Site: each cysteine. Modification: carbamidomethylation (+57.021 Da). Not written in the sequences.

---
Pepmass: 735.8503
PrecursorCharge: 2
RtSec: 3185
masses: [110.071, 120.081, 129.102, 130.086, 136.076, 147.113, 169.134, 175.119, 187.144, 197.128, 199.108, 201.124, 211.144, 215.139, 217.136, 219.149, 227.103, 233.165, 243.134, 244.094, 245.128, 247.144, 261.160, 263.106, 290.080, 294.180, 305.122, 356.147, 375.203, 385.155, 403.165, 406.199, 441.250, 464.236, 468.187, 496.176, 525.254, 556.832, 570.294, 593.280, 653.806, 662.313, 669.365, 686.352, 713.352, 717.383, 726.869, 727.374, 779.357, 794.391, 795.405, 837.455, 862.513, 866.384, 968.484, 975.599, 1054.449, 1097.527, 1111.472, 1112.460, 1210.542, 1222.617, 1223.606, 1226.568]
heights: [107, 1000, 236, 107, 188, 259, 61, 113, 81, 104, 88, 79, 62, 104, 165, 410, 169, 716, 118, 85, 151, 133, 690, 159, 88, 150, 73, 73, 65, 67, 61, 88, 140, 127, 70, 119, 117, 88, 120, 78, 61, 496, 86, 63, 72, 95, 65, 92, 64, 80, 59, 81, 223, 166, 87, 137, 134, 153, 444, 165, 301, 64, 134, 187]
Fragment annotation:
147.113 y1
294.180 y2
441.250 y3
570.294 y4
669.365 y5
968.484 y8
1097.527 y9
1226.568 y10
662.313 y11^2
245.128 b2
129.102 y1-18
130.086 y1-17
653.806 y11-17^2
217.136 a2
356.147 PEE internal
120.081 imm(F)
Potential peptides:
* FPEENNAVEFFK (0.99)
Modified residues: none | Molecular formula: C69H95N15O21 | Monoisotopic mass: 1469.6827 Da | Source protein: La protein (PSYICH_LOCUS9032, A0A9P0GGI2) | Position in protein: 265-276

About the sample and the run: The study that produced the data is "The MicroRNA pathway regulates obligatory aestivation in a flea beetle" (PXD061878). Taxonomy: Psylliodes chrysocephalus. The study asks whether the microRNA pathway regulates obligatory summer dormancy (aestivation) in the cabbage stem flea beetle. Female adults fed dsRNA against Dicer-1 and Drosha, or control dsRNA against GFP, were sampled before aestivation (5 days) and during aestivation (15 days), with controls also at 30 days. Whole-body proteomes were compared by label-free quantification. Conditions of this sample: material: whole body, adult females (pool of 4). The proteins were cleaved with trypsin. Fragmentation: HCD; instrument: Q Exactive.